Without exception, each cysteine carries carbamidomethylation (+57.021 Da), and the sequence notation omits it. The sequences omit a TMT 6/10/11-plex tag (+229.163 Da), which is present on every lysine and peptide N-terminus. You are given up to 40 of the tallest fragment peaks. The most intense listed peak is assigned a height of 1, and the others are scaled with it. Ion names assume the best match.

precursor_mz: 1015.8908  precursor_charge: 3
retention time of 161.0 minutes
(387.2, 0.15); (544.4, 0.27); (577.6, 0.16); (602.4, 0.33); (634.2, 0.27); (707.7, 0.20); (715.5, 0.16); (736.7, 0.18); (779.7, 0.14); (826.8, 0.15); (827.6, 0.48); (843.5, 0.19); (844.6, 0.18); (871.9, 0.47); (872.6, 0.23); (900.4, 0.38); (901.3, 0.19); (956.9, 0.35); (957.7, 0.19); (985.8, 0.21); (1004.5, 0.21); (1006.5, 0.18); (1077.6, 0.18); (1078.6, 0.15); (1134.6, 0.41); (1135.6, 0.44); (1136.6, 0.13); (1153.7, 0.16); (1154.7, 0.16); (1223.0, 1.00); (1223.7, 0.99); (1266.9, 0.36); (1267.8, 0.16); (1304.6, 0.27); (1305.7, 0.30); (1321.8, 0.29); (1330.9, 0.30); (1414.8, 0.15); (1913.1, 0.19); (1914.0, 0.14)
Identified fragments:
y3	387.2
b4	544.4
b11^2	577.6
y5	602.4
b12^2	634.2
b13^2	707.7
y6	715.5
b15^2 or y15-H2O^2	779.7
y7	843.5
b17^2	871.9
b18^2	900.4
b19^2	956.9
y8	1006.5
y9	1077.6
y9 iso1	1078.6
y10	1134.6
b11	1153.7
b24^2	1223.0
b12	1266.9
b12 iso1	1267.8
y12	1304.6
Call: AGSVPSLAAGLLFGSLAGLGAYQLSQDPR
Confidence: probable
Modifications: only the fixed ones | Theoretical neutral mass: 3044.6498 Da | Mass error: +0.3 ppm | Backbone bonds with an ion: 13 of 28 | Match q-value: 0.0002 | Protein match: Transmembrane protein 14C (TMEM14C, Q9P0S9) | Observed mass: 3044.651 Da

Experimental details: The sample was sourced from Homo sapiens. For digestion, trypsin was used. Spectra from Orbitrap Fusion Lumos, fragmentation method CID. Fragment masses are of low resolution, good to about 0.5 m/z.